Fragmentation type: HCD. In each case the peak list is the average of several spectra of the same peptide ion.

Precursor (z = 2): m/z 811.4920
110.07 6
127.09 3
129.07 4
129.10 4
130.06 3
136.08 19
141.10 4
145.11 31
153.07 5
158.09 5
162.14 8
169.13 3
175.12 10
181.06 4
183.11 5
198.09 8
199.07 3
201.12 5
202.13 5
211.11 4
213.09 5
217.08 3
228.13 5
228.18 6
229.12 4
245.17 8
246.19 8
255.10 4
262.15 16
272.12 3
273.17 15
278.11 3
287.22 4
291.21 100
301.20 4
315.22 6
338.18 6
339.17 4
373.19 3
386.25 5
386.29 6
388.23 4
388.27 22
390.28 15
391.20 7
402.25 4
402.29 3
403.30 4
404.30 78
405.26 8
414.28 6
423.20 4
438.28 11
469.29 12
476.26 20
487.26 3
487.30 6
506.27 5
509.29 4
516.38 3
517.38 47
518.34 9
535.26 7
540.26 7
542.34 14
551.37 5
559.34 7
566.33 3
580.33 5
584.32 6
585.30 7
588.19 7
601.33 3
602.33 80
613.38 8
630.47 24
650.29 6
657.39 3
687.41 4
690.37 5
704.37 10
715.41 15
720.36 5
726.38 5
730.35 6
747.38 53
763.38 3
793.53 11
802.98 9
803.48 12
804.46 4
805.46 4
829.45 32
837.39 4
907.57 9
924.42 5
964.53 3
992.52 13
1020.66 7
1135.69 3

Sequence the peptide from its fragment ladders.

The precursor sits at m/z 811.4920 with charge 2+, so the neutral mass is 1620.969 Da.

The y series goes from the C-terminus, and its starting value is water plus a proton (19.018):
y1 291.21: +272.19 = K(+144.10)
y2 404.30: +113.09 = L/I
y3 517.38: +113.08 = L/I
y4 630.47: +113.09 = L/I
y5 793.53: +163.06 = Y
y6 907.57: +114.04 = N
y7 1020.66: +113.09 = L/I
y8 1135.69: +115.03 = D
The whole peptide (MH+) lies 486.29 above the last y ion, matching a gap (could be R + W, after taking off the terminal +144.10, in either order)

b series, read from the N-terminus, beginning at a proton (1.007):
b1 273.17: +272.16 = Q with the terminal +144.10
b2 386.25: +113.08 = L/I
b3 487.30: +101.05 = T
b4 602.33: +115.03 = D
b5 715.41: +113.08 = L/I
b6 829.45: +114.04 = N
b7 992.52: +163.07 = Y

We match the spectrum to [+144.1021]-QITDINYLLLK[+144.1021], calculated mass 1620.969 Da. The mass differences alone cannot distinguish L from I.

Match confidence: near certain, 99%
Identified fragments: 136.08: imm Y | 145.11: intact tag | 199.07: TD-H2O internal | 201.12: DI-CO internal | 217.08: TD internal | 228.13: IN internal | 229.12: DI internal | 245.17: a1 | 273.17: b1 | 278.11: NY internal | 291.21: y1 | 386.25: b2 | 386.29: y2-H2O | 391.20: INY internal | 404.30: y2 | 469.29: b3-H2O | 487.30: b3 | 517.38: y3 | 559.34: y8-H2O 2+ | 584.32: b4-H2O | 585.30: b4-NH3 | 602.33: b4 | 630.47: y4 | 687.41: a5 | 715.41: b5 | 793.53: y5 | 802.98: p-NH3 2+ | 803.48: p-NH3 2+ isotope | 829.45: b6 | 907.57: y6 | 964.53: a7 | 992.52: b7 | 1020.66: y7 | 1135.69: y8